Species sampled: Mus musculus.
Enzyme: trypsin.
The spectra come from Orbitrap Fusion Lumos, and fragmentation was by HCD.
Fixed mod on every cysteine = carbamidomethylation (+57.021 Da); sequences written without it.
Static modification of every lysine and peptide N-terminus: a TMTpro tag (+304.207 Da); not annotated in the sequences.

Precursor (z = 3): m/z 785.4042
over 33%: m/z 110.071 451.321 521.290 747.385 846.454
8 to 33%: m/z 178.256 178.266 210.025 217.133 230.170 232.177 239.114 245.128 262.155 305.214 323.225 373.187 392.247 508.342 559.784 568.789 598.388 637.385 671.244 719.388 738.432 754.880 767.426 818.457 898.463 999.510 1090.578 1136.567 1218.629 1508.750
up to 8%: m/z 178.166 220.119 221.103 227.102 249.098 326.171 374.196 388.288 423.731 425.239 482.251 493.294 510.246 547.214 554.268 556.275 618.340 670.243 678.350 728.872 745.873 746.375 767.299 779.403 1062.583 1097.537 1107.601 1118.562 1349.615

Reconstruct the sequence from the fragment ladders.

Precursor: m/z 785.4042; charge: 3+; neutral mass: 2353.191 Da.

y series (read from the C-terminus; start 19.018, water plus a proton):
y1 451.321: +432.303 = K(+304.21)
y2 508.342: +57.021 = G
y3 637.385: +129.043 = E
y4 738.432: +101.047 = T
y5 898.463: +160.031 = C(+57.02)
y6 999.510: +101.047 = T
y7 1136.567: +137.057 = H
y ion 1508.750: +372.183 = an unassigned stretch
What remains between the final y ion and the whole peptide (MH+)? 845.45 = an unassigned stretch

b ladder (N-terminus first), start = proton (1.007):
b1 392.247: +391.240 = S with the terminal +304.21
b2 521.290: +129.043 = E
b3 618.340: +97.050 = P
b4 747.385: +129.045 = tentatively E
b5 846.454: +99.069 = V
b7 1090.578: +244.124 = a gap that may be F + P, or L/I + M (this step gives no order)
b8 1218.629: +128.051 = Q

The steps fix SEP<129.045>V<244.124>QHTCTEGK, where a mass stands for residues that they leave open.

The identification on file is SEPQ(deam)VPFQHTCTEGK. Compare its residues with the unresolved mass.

Q(deam) weighs 129.043, for the gap of 129.045.
PF weighs 244.121, for the gap of 244.124.
Total: 2353.187 Da calculated, 2353.191 Da from the precursor.

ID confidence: 0.99
Fragment assignments: 451.321 -> y1 | 508.342 -> y2 | 637.385 -> y3 | 738.432 -> y4 | 898.463 -> y5 | 999.510 -> y6 | 1136.567 -> y7 | 568.789 -> y7²⁺ | 1508.750 -> y10 | 754.880 -> y10²⁺ | 392.247 -> b1 | 521.290 -> b2 | 618.340 -> b3 | 747.385 -> b4 | 846.454 -> b5 | 1090.578 -> b7 | 1218.629 -> b8 | 678.350 -> b9²⁺ | 728.872 -> b10²⁺ | 1118.562 -> y7-H2O | 559.784 -> y7-H2O²⁺ | 745.873 -> y10-H2O²⁺ | 493.294 -> a2 | 719.388 -> a4 | 818.457 -> a5 | 1062.583 -> a7 | 779.403 -> precursor-H2O³⁺ | 217.133 -> internal-PF-CO | 221.103 -> internal-HT-H2O | 227.102 -> internal-EP | 239.114 -> internal-HT | 245.128 -> internal-PF | 326.171 -> internal-PQ(deam)V | 373.187 -> internal-PFQ | 510.246 -> internal-PFQH | 110.071 -> imm. H | 305.214 -> intact tag | 746.375 -> y10-H2O²⁺ M+1